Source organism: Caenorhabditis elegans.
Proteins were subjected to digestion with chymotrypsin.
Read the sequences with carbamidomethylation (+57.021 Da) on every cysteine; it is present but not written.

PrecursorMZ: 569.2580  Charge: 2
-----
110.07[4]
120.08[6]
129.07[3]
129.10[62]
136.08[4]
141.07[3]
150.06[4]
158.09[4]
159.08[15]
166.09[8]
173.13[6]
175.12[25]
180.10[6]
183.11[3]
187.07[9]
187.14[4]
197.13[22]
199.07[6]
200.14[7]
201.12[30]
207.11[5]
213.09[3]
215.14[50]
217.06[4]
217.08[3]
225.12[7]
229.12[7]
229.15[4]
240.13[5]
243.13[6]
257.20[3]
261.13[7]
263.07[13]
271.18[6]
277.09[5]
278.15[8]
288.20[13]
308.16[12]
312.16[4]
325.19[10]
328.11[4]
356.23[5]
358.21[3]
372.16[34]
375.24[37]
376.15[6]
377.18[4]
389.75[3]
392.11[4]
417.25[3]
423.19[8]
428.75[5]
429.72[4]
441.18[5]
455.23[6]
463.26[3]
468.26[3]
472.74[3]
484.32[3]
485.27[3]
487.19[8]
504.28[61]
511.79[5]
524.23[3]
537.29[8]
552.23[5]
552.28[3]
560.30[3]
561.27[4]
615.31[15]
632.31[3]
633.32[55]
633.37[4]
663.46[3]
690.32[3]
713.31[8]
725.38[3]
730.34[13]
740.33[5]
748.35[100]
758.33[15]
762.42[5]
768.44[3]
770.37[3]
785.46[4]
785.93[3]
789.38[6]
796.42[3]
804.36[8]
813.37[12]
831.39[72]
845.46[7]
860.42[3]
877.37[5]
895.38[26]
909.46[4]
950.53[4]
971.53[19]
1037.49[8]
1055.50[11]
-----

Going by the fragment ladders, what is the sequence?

The precursor, m/z 569.2580 with charge state 2+, has neutral mass 1136.501 Da.

y series, C-terminal residue first, counted from water plus a proton (19.018):
y1 175.12: +156.10 = R
y2 288.20: +113.08 = L/I
y3 375.24: +87.04 = S
y4 504.28: +129.04 = E
y5 633.32: +129.04 = E
y6 748.35: +115.03 = D
y7 895.38: +147.03 = M(+15.99)
End of the y ladder to MH+: 242.13 = a gap (could be E + L/I, or K + N, in either order)

Reading, N- to C-terminus: <242.13>M(ox)DEESLR (unresolved stretches are given as masses). Read L as L or I.

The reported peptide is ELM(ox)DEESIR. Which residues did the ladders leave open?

EL accounts for the 242.13 gap (calc. 242.127).
The whole peptide comes to 1136.502 Da, against 1136.501 measured.

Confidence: 99%
Fragment matches: y1-NH3 158.09; int. SI-CO 173.13; y1 175.12; int. SI-H2O 183.11; int. ES-H2O 199.07; int. SI 201.12; a2 215.14; int. ES 217.08; b2-H2O 225.12; b2 243.13; int. LM(ox) 261.13; int. M(ox)D 263.07; y2-NH3 271.18; y2 288.20; y5-H2O^2 308.16; y3-NH3 358.21; b3-H2O 372.16; y3 375.24; int. LM(ox)D 376.15; int. M(ox)DE 392.11; b4-H2O 487.19; y4 504.28; y5-H2O 615.31; y5 633.32; y6-H2O 730.34; y6 748.35; y7-CH4SO 831.39; y7-H2O 877.37; y7 895.38